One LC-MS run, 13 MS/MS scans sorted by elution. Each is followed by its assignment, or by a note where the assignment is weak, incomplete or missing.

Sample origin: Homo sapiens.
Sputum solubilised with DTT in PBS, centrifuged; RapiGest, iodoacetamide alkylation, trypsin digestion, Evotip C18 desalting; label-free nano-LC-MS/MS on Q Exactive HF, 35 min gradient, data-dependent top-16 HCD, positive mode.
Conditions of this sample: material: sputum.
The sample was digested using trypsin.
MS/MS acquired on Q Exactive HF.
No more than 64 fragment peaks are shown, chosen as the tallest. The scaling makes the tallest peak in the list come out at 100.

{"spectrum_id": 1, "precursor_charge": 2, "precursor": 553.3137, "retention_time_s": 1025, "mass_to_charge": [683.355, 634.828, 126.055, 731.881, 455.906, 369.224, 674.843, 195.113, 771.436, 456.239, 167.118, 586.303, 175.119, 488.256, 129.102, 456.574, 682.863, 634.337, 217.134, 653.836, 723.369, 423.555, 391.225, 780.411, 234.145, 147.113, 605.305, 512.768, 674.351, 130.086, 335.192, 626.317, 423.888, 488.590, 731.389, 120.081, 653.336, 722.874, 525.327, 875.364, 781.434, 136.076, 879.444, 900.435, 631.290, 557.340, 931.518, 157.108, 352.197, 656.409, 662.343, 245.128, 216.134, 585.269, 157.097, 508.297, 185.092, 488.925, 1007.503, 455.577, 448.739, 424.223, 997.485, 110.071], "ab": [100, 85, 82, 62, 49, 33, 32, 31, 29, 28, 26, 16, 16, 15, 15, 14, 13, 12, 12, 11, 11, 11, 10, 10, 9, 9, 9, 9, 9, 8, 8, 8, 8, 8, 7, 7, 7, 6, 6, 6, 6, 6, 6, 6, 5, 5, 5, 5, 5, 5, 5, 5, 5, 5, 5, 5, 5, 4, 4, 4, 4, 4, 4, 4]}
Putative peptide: RVTISVDTSK (very likely)
PTMs: none
Monoisotopic mass: 1104.6139 Da
Precursor neutral mass: 1104.613 Da
Residues the ladder does not order: R1-S5
Labelled peaks: y1-H2O (129.102), y1-NH3 (130.086), y1 (147.113), y2-H2O (216.134), y2 (234.145), y3 (335.192), b5 (557.340), b6 (656.409), y7-H2O (731.389), b7 (771.436)

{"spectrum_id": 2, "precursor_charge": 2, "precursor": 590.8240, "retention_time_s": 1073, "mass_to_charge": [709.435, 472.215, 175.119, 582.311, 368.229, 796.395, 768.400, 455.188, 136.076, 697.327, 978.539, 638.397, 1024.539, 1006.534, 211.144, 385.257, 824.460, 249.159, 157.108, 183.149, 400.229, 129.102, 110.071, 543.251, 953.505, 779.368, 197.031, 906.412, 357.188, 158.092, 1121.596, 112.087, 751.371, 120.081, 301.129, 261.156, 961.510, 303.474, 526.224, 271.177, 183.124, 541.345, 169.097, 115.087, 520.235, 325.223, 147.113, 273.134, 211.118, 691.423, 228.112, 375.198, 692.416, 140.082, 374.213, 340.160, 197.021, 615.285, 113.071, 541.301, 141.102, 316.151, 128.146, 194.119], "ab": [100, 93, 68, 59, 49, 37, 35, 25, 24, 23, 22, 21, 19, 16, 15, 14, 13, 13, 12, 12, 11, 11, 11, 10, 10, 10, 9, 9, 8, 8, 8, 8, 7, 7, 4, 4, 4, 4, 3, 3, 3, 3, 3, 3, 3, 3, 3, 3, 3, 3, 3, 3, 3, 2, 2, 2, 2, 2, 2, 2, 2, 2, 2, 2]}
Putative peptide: RAEDAPGVPLR (near certain)
PTMs: none
Monoisotopic mass: 1179.6360 Da
Taxon: Homo sapiens
Precursor neutral mass: 1179.633 Da
Residues the ladder does not order: P9-L10
Labelled peaks: imm(R-NH3) (112.087), int. AP-CO (141.102), y1-H2O (157.108), y1-NH3 (158.092), int. AP (169.097), y1 (175.119), int. PL-CO (183.149), b2-NH3 (211.118), int. PL (211.144), y5²⁺ (271.177), b3-NH3 (340.160), b3 (357.188), y3-NH3 (368.229), y3 (385.257), b4-NH3 (455.188), b4 (472.215), b5-NH3 (526.224), y5 (541.345), b5 (543.251), precursor-NH3²⁺ (582.311), y6 (638.397), b7 (697.327), y7 (709.435), a8 (768.400), b8-NH3 (779.368), b8 (796.395), y8 (824.460), y9 (953.505), a10 (978.539), b10 (1006.534), y10 (1024.539)

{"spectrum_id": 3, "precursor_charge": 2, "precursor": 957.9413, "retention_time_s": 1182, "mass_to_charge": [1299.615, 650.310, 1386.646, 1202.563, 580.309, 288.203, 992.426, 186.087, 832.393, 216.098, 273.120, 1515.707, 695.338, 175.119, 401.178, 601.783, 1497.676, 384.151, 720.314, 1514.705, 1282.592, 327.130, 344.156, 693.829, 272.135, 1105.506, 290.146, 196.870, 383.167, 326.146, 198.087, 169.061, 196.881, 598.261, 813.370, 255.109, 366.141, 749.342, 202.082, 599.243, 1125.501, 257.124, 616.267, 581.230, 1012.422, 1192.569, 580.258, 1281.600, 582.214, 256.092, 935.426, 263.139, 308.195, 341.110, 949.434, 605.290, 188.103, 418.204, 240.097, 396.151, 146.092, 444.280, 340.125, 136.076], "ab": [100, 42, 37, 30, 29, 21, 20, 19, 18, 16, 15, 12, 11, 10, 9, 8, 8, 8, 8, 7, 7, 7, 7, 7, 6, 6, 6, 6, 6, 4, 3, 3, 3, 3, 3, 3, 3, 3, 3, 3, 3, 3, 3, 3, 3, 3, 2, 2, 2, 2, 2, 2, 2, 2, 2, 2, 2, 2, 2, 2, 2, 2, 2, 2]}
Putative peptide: ANSQQSPPLC[Carbamidomethyl]HDYELR (near certain)
PTMs: carbamidomethylation on C10
Monoisotopic mass: 1913.8690 Da
Taxon: Homo sapiens
Precursor neutral mass: 1913.868 Da
Residues the ladder does not order: A1-N2, Y13-E14
Labelled peaks: imm(Y) (136.076), b2-NH3 (169.061), y1 (175.119), b2 (186.087), int. SQ-CO (188.103), int. SQ-H2O (198.087), int. NS (202.082), int. SQ (216.098), b3-H2O (255.109), b3-NH3 (256.092), int. QQ (257.124), b3 (273.120), y2 (288.203), int. PPL (308.195), int. SQQ-H2O (326.146), int. SQQ (344.156), b4-H2O (383.167), b4-NH3 (384.151), b4 (401.178), y4 (580.309), b6-H2O (598.261), b6-NH3 (599.243), y9²⁺ (601.783), int. PPLC[Carbamidomethyl]H (605.290), b6 (616.267), y10²⁺ (650.310), y11²⁺ (693.829), y5 (695.338), int. PPLC[Carbamidomethyl]HD (720.314), y12-NH3²⁺ (749.342), y13-NH3²⁺ (813.370), y6 (832.393), precursor-NH3²⁺ (949.434), y7 (992.426), y8 (1105.506), y9 (1202.563), y10-H2O (1281.600), y10-NH3 (1282.592), y10 (1299.615), y11 (1386.646), y12-NH3 (1497.676), y12 (1514.705), y12 M+1 (1515.707)

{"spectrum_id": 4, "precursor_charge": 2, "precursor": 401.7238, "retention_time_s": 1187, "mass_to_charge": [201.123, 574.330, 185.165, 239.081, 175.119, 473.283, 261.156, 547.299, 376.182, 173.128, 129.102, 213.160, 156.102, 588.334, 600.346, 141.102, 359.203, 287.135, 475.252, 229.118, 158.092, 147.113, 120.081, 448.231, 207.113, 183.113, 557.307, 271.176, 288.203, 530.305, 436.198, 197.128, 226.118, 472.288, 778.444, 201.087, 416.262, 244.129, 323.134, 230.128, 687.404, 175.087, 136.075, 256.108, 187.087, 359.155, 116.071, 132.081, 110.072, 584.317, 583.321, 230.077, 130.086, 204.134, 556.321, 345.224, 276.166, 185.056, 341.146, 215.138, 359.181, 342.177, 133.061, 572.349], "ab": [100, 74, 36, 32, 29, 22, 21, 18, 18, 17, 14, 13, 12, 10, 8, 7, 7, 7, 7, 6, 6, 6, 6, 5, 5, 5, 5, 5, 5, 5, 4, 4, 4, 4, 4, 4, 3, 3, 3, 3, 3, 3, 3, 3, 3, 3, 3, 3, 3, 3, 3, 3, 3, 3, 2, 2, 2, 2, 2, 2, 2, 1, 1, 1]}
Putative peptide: DITGQLR (near certain)
PTMs: none
Monoisotopic mass: 801.4345 Da
Taxon: Homo sapiens
Precursor neutral mass: 801.433 Da
Residues the ladder does not order: D1-I2
Labelled peaks: y1-NH3 (158.092), y1 (175.119), int. IT-H2O (197.128), a2 (201.123), int. IT (215.138), b2 (229.118), y2-NH3 (271.176), int. TGQ (287.135), y2 (288.203), y3 (416.262), y4 (473.283), y5-H2O (556.321), y5-NH3 (557.307), y5 (574.330)

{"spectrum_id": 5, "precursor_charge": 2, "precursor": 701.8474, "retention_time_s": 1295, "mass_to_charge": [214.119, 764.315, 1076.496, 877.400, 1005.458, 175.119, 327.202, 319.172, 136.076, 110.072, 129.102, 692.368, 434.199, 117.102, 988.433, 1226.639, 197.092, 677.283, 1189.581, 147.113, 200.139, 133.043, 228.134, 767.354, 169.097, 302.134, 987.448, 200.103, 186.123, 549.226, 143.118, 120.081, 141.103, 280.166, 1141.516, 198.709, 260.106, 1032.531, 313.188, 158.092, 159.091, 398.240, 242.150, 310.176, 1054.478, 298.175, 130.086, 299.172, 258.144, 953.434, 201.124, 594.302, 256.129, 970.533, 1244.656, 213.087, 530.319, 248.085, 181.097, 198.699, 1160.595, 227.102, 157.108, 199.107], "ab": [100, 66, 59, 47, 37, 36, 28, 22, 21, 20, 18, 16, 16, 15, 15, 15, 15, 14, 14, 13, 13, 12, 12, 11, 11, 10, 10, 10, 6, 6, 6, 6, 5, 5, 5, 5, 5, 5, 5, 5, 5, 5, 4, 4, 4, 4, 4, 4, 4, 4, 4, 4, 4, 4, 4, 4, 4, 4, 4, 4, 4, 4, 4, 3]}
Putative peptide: VNIAQLSQDDSGR (near certain)
PTMs: none
Monoisotopic mass: 1401.6848 Da
Taxon: Homo sapiens
Precursor neutral mass: 1401.680 Da
Residues the ladder does not order: V1-N2, S11-G12
Labelled peaks: y1-H2O (157.108), y1-NH3 (158.092), y1 (175.119), a2 (186.123), b2-NH3 (197.092), int. AQ (200.103), int. NI-CO (200.139), int. LS (201.124), b2 (214.119), int. NI (228.134), int. QL (242.150), int. NIA (299.172), b3-NH3 (310.176), int. IAQ (313.188), y3 (319.172), b3 (327.202), b4 (398.240), y4 (434.199), y5 (549.226), y6 (677.283), y7 (764.315), y8 (877.400), y9-H2O (987.448), y9-NH3 (988.433), y9 (1005.458), y10 (1076.496), y11 (1189.581)

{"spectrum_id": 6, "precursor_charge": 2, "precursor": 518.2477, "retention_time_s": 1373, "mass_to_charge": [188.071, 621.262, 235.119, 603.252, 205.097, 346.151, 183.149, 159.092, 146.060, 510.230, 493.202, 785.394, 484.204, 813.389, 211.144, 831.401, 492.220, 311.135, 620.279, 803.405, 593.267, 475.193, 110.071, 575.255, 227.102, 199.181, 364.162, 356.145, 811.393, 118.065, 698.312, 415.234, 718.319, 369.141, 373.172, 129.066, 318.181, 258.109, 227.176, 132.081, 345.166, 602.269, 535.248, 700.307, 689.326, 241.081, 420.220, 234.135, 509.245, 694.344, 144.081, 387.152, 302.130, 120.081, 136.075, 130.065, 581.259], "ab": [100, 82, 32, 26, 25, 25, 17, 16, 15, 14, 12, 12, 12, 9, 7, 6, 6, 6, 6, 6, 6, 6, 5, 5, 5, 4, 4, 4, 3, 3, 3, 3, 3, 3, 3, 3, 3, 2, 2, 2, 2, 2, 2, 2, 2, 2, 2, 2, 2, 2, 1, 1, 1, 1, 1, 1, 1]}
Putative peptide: HPQ[Deamidated]EQPLW (very likely) / HPQEQ[Deamidated]PLW (long shot)
Same sequence; the site is what is uncertain.
PTMs: deamidation on Q3
Monoisotopic mass: 1034.4821 Da
Taxon: Homo sapiens
Precursor neutral mass: 1034.481 Da
Residues the ladder does not order: H1-P2
Labelled peaks for the first candidate: imm(H) (110.071), imm(W) (159.092), int. PL-CO (183.149), y1 (205.097), int. PL (211.144), int. PQ[Deamidated] (227.102), b2 (235.119), int. EQ (258.109), b5-H2O²⁺ (302.130), b5²⁺ (311.135), y2 (318.181), b3-H2O (346.151), int. PQ[Deamidated]E (356.145), b3 (364.162), int. Q[Deamidated]EQ-H2O (369.141), int. Q[Deamidated]EQ (387.152), y3 (415.234), b4-H2O (475.193), int. PQ[Deamidated]EQ (484.204), b4 (493.202), precursor-H2O²⁺ (509.245), int. PQ[Deamidated]EQP (581.259), a5 (593.267), b5-H2O (603.252), b5 (621.262), int. PQ[Deamidated]EQPL (694.344), b6-H2O (700.307), b6 (718.319), a7 (803.405), b7-H2O (813.389), b7 (831.401)

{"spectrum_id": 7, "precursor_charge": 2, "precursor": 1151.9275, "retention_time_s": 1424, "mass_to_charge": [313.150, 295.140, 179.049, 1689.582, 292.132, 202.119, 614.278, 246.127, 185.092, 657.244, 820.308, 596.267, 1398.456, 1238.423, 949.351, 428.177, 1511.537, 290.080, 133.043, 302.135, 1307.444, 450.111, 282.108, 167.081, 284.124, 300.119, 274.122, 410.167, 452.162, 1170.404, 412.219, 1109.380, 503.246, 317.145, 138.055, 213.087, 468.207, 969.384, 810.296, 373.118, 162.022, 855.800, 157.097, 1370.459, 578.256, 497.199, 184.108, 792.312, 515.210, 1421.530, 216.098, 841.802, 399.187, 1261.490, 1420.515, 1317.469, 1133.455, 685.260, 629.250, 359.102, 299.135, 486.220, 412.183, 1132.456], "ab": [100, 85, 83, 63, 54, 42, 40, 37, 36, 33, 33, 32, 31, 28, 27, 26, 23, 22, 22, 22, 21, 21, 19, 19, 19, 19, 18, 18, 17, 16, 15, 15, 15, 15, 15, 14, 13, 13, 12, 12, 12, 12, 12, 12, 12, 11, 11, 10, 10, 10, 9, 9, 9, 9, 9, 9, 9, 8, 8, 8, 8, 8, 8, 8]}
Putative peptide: VSDPSQPC[Carbamidomethyl]DFHYEC[Carbamidomethyl]EC[Carbamidomethyl]IC[Carbamidomethyl] (near certain)
PTMs: carbamidomethylation on C8, carbamidomethylation on C14, carbamidomethylation on C16 and carbamidomethylation on C18
Monoisotopic mass: 2301.8435 Da
Taxon: Homo sapiens
Precursor neutral mass: 2301.840 Da
Residues the ladder does not order: V1-D3, P7-D9, H11-E15
Labelled peaks: imm(C(cam)) (133.043), y1 (179.049), y2-H2O (274.122), int. SDP-H2O (282.108), b3-H2O (284.124), y2 (292.132), int. PSQ-H2O (295.140), int. SDP (300.119), b3 (302.135), int. PSQ (313.150), int. PC[Carbamidomethyl]D (373.118), b4 (399.187), int. DPSQ (428.177), int. C[Carbamidomethyl]EC[Carbamidomethyl] (450.111), y3 (452.162), b5-H2O (468.207), b5 (486.220), b6-H2O (596.267), b6 (614.278), int. PC[Carbamidomethyl]DFH (657.244), int. PSQPC[Carbamidomethyl]D (685.260), int. PC[Carbamidomethyl]DFHY (820.308), b10 (1133.455), y8 (1170.404), y9 (1317.469), y12 (1689.582)

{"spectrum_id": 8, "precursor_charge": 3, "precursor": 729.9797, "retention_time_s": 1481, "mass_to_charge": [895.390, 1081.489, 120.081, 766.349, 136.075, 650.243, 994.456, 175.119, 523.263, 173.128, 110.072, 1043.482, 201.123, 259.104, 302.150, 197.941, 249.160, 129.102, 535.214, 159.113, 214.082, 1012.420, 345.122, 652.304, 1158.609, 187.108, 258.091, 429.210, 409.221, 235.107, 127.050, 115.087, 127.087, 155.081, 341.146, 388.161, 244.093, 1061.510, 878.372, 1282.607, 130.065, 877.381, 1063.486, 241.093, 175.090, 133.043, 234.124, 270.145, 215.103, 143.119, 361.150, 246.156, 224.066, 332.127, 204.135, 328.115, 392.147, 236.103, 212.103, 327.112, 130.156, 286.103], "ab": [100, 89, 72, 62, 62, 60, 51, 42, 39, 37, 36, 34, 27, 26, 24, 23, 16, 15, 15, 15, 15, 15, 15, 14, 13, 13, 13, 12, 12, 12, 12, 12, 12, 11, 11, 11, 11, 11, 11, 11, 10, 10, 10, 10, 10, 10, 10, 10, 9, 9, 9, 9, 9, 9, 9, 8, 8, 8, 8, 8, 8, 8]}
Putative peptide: [Carbamidomethyl]-NSFEDPC[Carbamidomethyl]SLSVENENYAR (likely)
Precursor neutral mass: 2186.917 Da
Labelled peaks: imm(F) (120.081), imm(C(cam)) (133.043), imm(Y) (136.075), int. SV-CO (159.113), int. SL-CO (173.128), y1 (175.119), int. SV (187.108), int. SL (201.123), int. SF (235.107), b2-H2O (241.093), int. EN (244.093), y2 (246.156), int. PC[Carbamidomethyl] (258.091), b2 (259.104), int. PC[Carbamidomethyl]S-H2O (327.112), int. PC[Carbamidomethyl]S (345.122), b3-H2O (388.161), int. FED (392.147), y3 (409.221), y4 (523.263), b4 (535.214), b5 (650.243), y5 (652.304), y6 (766.349), y7-H2O (877.381), y7-NH3 (878.372), y7 (895.390), y8 (994.456), y9-H2O (1063.486), y9 (1081.489)

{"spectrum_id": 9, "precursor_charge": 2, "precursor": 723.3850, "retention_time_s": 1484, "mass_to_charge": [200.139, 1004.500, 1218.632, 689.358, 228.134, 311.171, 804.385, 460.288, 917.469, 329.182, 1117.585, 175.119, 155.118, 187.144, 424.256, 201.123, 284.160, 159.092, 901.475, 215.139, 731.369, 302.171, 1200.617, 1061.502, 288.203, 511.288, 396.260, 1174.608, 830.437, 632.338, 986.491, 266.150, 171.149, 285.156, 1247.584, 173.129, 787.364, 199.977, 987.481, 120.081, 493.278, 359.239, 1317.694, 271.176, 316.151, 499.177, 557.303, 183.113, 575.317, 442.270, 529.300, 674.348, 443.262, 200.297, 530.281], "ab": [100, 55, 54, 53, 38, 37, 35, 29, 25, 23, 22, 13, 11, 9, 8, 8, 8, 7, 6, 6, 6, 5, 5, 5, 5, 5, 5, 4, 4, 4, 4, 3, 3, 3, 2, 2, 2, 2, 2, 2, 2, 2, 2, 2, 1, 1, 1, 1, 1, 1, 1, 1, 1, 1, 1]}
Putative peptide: [Carbamidomethyl]-AVTLSLDGGDTAIR (very likely)
PTMs: carbamidomethylation on the N-terminus
Monoisotopic mass: 1444.7522 Da
Taxon: Homo sapiens
Precursor neutral mass: 1444.755 Da
Residues the ladder does not order: none
Labelled peaks: int. VT-CO (173.129), y1 (175.119), int. VT-H2O (183.113), int. TL-CO (187.144), a2 (200.139), int. VT (201.123), int. TL (215.139), b2 (228.134), y2-NH3 (271.176), int. TLS-H2O (284.160), y2 (288.203), int. TLS (302.171), b3-H2O (311.171), int. SLD (316.151), b3 (329.182), y3 (359.239), b4-H2O (424.256), b4 (442.270), y4-NH3 (443.262), y4 (460.288), b5-H2O (511.288), b5 (529.300), y5-H2O (557.303), y5 (575.317), y6 (632.338), y7 (689.358), y8-NH3 (787.364), y8 (804.385), y9 (917.469), y10-NH3 (987.481), y10 (1004.500), y11 (1117.585), y12-H2O (1200.617), y12 (1218.632), y13 (1317.694)

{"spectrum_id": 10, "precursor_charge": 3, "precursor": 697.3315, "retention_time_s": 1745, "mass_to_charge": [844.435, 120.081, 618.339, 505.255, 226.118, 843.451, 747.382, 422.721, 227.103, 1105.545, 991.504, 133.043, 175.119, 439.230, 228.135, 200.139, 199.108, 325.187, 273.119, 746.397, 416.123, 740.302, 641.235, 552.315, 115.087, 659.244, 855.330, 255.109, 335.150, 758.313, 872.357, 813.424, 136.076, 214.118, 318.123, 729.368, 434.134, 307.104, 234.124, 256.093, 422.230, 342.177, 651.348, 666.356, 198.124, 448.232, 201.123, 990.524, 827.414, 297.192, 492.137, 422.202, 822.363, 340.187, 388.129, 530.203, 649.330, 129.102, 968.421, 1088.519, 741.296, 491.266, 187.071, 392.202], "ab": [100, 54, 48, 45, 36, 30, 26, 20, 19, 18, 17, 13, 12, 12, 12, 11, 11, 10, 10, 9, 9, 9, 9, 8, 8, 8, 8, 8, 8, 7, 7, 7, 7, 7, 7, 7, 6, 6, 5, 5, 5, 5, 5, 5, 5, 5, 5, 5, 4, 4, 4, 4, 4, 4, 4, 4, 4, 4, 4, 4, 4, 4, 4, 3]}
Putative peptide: EGSC[Carbamidomethyl]PQVNINFPQ[Deamidated]LGLC[Carbamidomethyl]R (near certain)
PTMs: carbamidomethylation on C4, deamidation on Q13 and carbamidomethylation on C17
Monoisotopic mass: 2088.9721 Da
Taxon: Homo sapiens
Precursor neutral mass: 2088.973 Da
Residues the ladder does not order: E1-G2, S3-C4, P5-Q6
Labelled peaks: imm(F) (120.081), imm(C(cam)) (133.043), y1 (175.119), b2 (187.071), int. PQ-CO (198.124), int. PQ[Deamidated]-CO (199.108), int. QV-CO (200.139), int. VN (214.118), int. PQ (226.118), int. PQ[Deamidated] (227.103), int. QV (228.135), b3-H2O (256.093), y2-NH3 (318.123), int. PQV (325.187), y2 (335.150), int. PQ[Deamidated]L (340.187), int. QVN (342.177), b4-H2O (416.123), y7²⁺ (422.721), b4 (434.134), int. PQVN (439.230), y3 (448.232), y4 (505.255), int. PQVNI (552.315), y5 (618.339), b6-H2O (641.235), b6 (659.244), int. PQVNIN (666.356), b7-H2O (740.302), y6 (747.382), b7 (758.313), y7-NH3 (827.414), y7 (844.435), b8-NH3 (855.330), b8 (872.357), b9-NH3 (968.421), y8 (991.504), y9-NH3 (1088.519), y9 (1105.545)

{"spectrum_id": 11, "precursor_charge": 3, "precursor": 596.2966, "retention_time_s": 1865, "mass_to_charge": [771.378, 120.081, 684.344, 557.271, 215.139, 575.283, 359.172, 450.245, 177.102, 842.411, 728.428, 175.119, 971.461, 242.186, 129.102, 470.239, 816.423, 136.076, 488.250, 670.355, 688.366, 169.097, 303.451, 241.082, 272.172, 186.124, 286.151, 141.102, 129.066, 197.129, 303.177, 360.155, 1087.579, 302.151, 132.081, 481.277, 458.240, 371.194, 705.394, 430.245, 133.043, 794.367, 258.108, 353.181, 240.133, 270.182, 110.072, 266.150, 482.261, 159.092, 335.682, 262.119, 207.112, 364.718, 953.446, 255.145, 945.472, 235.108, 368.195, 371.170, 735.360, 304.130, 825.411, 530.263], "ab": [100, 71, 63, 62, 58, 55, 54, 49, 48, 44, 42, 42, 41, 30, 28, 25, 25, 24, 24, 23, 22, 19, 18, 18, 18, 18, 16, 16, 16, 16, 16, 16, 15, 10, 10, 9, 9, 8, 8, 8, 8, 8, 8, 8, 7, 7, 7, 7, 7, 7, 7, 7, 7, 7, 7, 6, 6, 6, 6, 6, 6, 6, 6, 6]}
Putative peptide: [Carbamidomethyl]-FPSVSLQEASSFFQR (likely)
Precursor neutral mass: 1785.868 Da
Labelled peaks: imm(F) (120.081), y1 (175.119), a1 (177.102), int. SF-CO (207.112), int. SF (235.108), int. QE (258.108), y2-NH3 (286.151), b2 (302.151), y2 (303.177), int. LQE-H2O (353.181), b3-H2O (371.170), int. LQE (371.194), y3 (450.245), b4-H2O (470.239), b4 (488.250), b5-H2O (557.271), b5 (575.283), b6-H2O (670.355), y5 (684.344), b6 (688.366), y6 (771.378), b7 (816.423), y7 (842.411), b8 (945.472), y8-H2O (953.446), y8 (971.461)

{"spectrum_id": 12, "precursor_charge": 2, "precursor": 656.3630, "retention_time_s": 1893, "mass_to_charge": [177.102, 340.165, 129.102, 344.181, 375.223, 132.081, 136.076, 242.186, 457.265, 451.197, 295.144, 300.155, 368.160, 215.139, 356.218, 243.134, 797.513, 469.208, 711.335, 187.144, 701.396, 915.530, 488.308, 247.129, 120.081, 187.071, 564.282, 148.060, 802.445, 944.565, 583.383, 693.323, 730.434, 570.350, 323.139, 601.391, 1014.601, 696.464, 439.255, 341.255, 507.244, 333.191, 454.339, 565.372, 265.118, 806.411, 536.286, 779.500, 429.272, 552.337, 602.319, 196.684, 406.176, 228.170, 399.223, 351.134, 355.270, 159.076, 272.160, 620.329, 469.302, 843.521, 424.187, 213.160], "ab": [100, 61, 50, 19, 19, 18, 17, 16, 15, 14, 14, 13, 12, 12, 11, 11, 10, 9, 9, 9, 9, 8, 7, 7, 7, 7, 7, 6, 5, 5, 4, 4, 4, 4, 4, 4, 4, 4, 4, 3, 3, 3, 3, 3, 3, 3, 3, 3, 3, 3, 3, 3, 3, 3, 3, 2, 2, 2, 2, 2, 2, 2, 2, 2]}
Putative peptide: [Carbamidomethyl]-FYTIEILKVE (likely)
Precursor neutral mass: 1310.711 Da
Labelled peaks: imm(F) (120.081), imm(Y) (136.076), y1 (148.060), a1 (177.102), int. TI-CO (187.144), int. TI (215.139), int. KV (228.170), int. LK (242.186), int. IE (243.134), y2 (247.129), int. YT (265.118), a2 (340.165), int. LKV (341.255), int. TIE (344.181), int. ILK (355.270), int. IEI (356.218), b2 (368.160), y3 (375.223), b3-H2O (451.197), int. ILKV (454.339), int. TIEI (457.265), b3 (469.208), int. IEIL (469.302), y4 (488.308), int. YTIE (507.244), b4-H2O (564.282), y5-H2O (583.383), y5 (601.391), b5-H2O (693.323), b5 (711.335), y6 (730.434), b6-H2O (806.411), y7 (843.521), y8 (944.565)

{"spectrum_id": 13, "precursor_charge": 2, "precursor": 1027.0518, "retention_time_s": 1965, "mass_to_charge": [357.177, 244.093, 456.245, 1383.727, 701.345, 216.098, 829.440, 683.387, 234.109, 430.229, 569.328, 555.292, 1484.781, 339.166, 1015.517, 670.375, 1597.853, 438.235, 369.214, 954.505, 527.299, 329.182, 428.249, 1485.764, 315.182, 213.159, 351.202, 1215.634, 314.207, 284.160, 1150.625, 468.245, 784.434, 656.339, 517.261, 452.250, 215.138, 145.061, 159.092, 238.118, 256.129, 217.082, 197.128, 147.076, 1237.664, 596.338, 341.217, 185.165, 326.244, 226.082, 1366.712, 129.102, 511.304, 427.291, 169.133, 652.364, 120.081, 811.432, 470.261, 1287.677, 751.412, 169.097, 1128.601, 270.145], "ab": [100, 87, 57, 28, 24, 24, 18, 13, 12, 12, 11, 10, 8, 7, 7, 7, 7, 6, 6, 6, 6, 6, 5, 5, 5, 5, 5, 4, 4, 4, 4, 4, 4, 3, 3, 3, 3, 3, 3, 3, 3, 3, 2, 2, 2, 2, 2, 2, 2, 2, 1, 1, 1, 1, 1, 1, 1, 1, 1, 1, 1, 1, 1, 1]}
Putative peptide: [Carbamidomethyl]-DALVLTPASLWKPSSPVSQ (likely)
Precursor neutral mass: 2052.089 Da
Labelled peaks: a1 (145.061), y1 (147.076), imm(W) (159.092), int. PA (169.097), int. PV-CO (169.133), int. LV-CO (185.165), int. PV (197.128), int. LV (213.159), int. LT (215.138), a2 (216.098), y2-NH3 (217.082), b2-H2O (226.082), y2 (234.109), int. PAS-H2O (238.118), b2 (244.093), int. PAS (256.129), int. TPA (270.145), int. SPV (284.160), int. VLT (314.207), int. WK (315.182), int. LVL (326.244), a3 (329.182), b3-H2O (339.166), b3 (357.177), int. PASL (369.214), int. LVLT (427.291), a4 (428.249), y4 (430.229), b4-H2O (438.235), b4 (456.245), int. PSSPV (468.245), y5 (517.261), int. PASLW (555.292), b5 (569.328), b6-H2O (652.364), b6 (670.375), int. PASLWK (683.387), y7 (701.345), y8-H2O (811.432), y8 (829.440), y9 (1015.517), y10 (1128.601), y11 (1215.634), y13 (1383.727), y14 (1484.781), y15 (1597.853)